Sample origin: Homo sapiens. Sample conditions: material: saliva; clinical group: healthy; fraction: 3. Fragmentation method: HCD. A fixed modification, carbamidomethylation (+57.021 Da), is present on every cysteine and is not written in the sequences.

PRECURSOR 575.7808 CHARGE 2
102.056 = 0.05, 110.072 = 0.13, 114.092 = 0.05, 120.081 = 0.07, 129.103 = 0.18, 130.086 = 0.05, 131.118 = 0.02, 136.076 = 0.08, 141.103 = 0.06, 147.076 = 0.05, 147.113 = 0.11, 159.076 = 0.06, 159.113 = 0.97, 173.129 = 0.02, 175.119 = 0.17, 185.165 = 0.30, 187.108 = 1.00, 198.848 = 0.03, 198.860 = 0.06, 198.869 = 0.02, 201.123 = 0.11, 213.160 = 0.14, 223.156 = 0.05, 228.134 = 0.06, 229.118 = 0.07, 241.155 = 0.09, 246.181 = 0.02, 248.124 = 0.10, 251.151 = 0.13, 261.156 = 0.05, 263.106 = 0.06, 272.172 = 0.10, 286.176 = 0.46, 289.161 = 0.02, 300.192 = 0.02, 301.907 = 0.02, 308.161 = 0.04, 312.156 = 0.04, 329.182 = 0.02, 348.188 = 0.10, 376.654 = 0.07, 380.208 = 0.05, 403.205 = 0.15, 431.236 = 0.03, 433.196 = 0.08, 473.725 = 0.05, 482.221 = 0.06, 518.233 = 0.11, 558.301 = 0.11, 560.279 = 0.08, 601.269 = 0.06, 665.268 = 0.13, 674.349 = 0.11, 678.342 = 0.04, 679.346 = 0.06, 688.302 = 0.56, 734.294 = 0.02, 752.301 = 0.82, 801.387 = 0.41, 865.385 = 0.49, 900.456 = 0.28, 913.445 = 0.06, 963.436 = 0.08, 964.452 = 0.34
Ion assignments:
175.119,y1+ +R
289.161,y2+ +N
403.205,y3+ +N
518.233,y4+ +D
665.268,y5+ +M[Oxidation]
752.301,y6+ +S
376.654,y6++
865.385,y7+ +L
433.196,y7++
964.452,y8+ +V
187.108,b2+ +SV
286.176,b3+ +V
601.269,y5-CH4SO+
688.302,y6-CH4SO+
734.294,y6-H2O+
801.387,y7-CH4SO+
900.456,y8-CH4SO+
473.725,y8-H2O++
159.113,a2+
173.129,internal LS-CO
185.165,internal VL-CO
201.123,internal LS
213.160,internal VL
300.192,internal VLS
Assignment: SVVLSM[Oxidation]DNNR (0.99)
Molecular formula: C45H79N15O18S; Calculated monoisotopic mass: 1149.5448 Da; Mass error: +1.9 ppm; Cleavages seen: 8 of 9; Order not fixed by the main ion series: S1-V2